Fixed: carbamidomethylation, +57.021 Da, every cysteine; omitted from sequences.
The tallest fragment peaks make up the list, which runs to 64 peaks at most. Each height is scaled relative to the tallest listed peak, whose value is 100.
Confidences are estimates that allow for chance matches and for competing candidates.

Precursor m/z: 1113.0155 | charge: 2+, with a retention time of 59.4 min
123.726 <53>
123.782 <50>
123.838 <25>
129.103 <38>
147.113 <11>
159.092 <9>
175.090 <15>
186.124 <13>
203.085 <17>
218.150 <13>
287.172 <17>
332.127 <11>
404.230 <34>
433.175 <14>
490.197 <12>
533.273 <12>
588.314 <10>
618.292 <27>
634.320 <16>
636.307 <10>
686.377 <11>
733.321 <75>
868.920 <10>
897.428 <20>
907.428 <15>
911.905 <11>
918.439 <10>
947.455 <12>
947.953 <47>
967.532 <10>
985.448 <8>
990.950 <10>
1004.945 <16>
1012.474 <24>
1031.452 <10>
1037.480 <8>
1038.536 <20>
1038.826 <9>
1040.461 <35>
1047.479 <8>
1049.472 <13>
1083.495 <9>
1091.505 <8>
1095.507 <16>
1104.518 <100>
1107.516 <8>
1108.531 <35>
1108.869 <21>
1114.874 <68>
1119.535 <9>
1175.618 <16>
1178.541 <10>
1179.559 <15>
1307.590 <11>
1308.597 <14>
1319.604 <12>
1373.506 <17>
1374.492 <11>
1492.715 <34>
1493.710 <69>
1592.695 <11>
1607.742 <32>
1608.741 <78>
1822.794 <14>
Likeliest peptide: AMETGKDGKEAAESWTEWAK [very strong]
Mods: none
Chemical formula: C96H145N25O34S
Bonds covered: 15 of 19
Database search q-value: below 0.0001
Ions assigned:
| m/z | ion |
|---|---|
| 129.103 | y_1-H2O+ |
| 147.113 | y_1+ |
| 159.092 | immonium W |
| 175.090 | a_2+ |
| 203.085 | b_2+ |
| 218.150 | y_2+ |
| 287.172 | int(TGK) |
| 332.127 | b_3+ |
| 404.230 | y_3+ |
| 433.175 | b_4+ |
| 490.197 | b_5+ |
| 533.273 | y_4+ |
| 618.292 | b_6+ |
| 634.320 | y_5+ |
| 733.321 | b_7+ |
| 907.428 | y_7+ |
| 918.439 | b_9+ |
| 947.455 | y_17++ |
| 1031.452 | b_19-NH3++ |
| 1047.479 | b_10+ |
| 1107.516 | y_9+ |
| 1178.541 | y_10+ |
| 1307.590 | y_11+ |
| 1308.597 | y_11+ isotope |
| 1492.715 | y_13+ |
| 1607.742 | y_14+ |

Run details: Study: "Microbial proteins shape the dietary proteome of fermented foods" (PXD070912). Sample conditions: material: tempeh; extract: SDS lysate, S-Trap tryptic peptides. Digest: trypsin. MS2 spectra: HCD, acquired on Orbitrap Exploris 480.